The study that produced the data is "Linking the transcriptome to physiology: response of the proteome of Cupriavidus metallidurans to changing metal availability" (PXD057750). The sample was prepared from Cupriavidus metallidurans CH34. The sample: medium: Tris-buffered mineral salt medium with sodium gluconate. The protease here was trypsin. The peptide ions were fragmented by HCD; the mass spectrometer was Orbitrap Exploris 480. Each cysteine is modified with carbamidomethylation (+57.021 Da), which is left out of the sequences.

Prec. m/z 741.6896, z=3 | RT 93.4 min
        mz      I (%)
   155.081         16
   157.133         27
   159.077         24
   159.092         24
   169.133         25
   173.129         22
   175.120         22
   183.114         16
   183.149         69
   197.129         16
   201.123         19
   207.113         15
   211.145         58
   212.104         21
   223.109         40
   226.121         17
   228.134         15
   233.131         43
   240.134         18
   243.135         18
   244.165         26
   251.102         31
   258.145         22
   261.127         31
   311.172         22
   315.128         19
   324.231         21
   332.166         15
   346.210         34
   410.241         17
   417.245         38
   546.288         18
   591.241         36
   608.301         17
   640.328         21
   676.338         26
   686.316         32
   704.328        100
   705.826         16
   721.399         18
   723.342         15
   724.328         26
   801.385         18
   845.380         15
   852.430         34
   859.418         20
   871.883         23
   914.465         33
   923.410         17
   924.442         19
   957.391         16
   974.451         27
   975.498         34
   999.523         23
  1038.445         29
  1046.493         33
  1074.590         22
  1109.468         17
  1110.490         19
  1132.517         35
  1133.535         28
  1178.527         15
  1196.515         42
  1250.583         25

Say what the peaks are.
- 346.210: y3
- 417.245: y4
- 546.288: y5
- 923.410: y8
- 1038.445: y9
- 1109.468: y10
- 1196.515: y11
- 261.127: b2
- 332.166: b3
- 591.241: b6
- 704.328: b7
- 801.385: b8
- 914.465: b9
- 258.145: y2-NH3
- 859.418: y8-CH4SO
- 1132.517: y11-CH4SO
- 197.129: b2-CH4SO
- 640.328: b7-CH4SO
- 686.316: b7-H2O
- 233.131: a2
- 676.338: a7
- 324.231: LPI internal

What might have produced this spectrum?
M(+15.99)LADSGLPIISADTM(+15.99)EEAAQK (99%)

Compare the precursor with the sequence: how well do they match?
The m/z should be 741.6888 in theory, so the error is +1.0 ppm.